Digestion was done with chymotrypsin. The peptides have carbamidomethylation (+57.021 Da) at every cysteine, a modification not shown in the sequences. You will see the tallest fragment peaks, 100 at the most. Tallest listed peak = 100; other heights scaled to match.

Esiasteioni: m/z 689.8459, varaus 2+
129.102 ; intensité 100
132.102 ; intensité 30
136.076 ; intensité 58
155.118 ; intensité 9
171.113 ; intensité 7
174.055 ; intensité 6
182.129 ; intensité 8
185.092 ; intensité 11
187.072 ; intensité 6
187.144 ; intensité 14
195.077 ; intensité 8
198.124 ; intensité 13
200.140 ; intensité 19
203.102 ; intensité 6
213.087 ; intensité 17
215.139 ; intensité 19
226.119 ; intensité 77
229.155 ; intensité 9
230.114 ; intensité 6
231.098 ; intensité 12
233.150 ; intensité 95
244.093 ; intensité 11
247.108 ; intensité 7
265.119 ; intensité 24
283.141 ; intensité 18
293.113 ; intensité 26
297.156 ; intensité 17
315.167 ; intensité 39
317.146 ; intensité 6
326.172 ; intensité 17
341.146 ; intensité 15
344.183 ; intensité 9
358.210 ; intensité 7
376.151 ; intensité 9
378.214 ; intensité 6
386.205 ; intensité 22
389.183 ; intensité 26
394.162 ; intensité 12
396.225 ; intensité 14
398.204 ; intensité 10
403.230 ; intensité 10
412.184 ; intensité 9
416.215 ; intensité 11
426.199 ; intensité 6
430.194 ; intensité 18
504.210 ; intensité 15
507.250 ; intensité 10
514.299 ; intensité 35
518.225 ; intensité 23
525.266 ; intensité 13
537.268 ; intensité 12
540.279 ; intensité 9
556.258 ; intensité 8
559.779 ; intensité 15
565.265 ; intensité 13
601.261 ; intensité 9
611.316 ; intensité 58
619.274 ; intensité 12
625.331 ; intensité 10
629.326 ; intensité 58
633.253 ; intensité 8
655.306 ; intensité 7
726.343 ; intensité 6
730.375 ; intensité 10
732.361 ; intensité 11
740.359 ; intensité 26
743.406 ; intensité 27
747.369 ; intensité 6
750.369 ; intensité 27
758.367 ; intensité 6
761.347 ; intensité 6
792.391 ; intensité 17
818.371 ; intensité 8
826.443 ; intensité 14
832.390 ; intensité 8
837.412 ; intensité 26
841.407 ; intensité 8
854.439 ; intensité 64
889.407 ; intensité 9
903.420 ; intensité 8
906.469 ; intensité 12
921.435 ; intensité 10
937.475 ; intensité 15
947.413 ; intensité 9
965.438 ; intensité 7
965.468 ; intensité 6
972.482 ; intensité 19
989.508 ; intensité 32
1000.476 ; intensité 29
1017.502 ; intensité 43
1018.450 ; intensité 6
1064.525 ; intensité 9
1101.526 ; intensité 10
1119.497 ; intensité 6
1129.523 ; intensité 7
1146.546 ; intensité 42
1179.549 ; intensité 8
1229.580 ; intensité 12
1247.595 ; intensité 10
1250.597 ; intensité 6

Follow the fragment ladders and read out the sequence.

The uncharged mass of the precursor at m/z 689.8459 (2+) is 1377.677 Da.

y series | from C-terminus | start H2O + H+ (19.018):
y1 132.102: +113.084 = L/I
y2 233.150: +101.048 = T
y 750.369: +517.219 = a gap that this step does not resolve
y 1064.525: +314.156 = a gap (could be K + W, or Q + W, in either order)
y 1179.549: +115.024 = D
y 1250.597: +71.048 = A
From the final y ion to the full peptide (MH+): 128.09 = K

The b series goes from the N-terminus, and its starting value is a proton (1.007):
b2 200.140: +199.133 = a gap (could be A + K, in either order)
b3 315.167: +115.027 = D
b4 386.205: +71.038 = A
b5 514.299: +128.094 = K
b6 629.326: +115.027 = D
b8 854.439: +225.113 = a gap (could be P + Q, in either order)
b9 1017.502: +163.063 = Y
b10 1146.546: +129.044 = E
b11 1247.595: +101.049 = T
Step from the last b ion to MH+ less water: 113.08 = L/I

Together the steps give KADAKD[225.113]YETL, with each open stretch written as its mass. Each L may be isoleucine.

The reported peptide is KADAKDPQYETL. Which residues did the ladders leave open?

The gap of 225.113 is PQ, calculated 225.111.
Total: 1377.678 Da calculated, 1377.677 Da from the precursor.

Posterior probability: 0.99
Ions assigned: 132.102 [y1], 136.076 [imm Y], 182.129 [b2-H2O], 185.092 [int(DP-CO)], 187.072 [int(AD)], 198.124 [int(PQ-CO)], 200.140 [b2], 203.102 [int(ET-CO)], 213.087 [int(DP)], 215.139 [y2-H2O], 226.119 [int(PQ)], 231.098 [int(ET)], 233.150 [y2], 265.119 [int(YE-CO)], 293.113 [int(YE)], 297.156 [b3-H2O], 315.167 [b3], 341.146 [int(DPQ)], 344.183 [y3-H2O], 358.210 [a4], 376.151 [int(YET-H2O)], 386.205 [b4], 389.183 [int(PQY)], 394.162 [int(YET)], 430.194 [int(DAKD)], 504.210 [int(DPQY)], 507.250 [y4-H2O], 514.299 [b5], 518.225 [int(PQYE)], 565.265 [b10-NH3²⁺], 611.316 [b6-H2O], 619.274 [int(PQYET)], 629.326 [b6], 732.361 [y6-H2O], 750.369 [y6], 826.443 [a8], 837.412 [b8-NH3], 854.439 [b8], 989.508 [a9], 1000.476 [b9-NH3], 1017.502 [b9], 1064.525 [y9], 1129.523 [b10-NH3], 1146.546 [b10], 1179.549 [y10], 1229.580 [b11-H2O], 1247.595 [b11], 1250.597 [y11]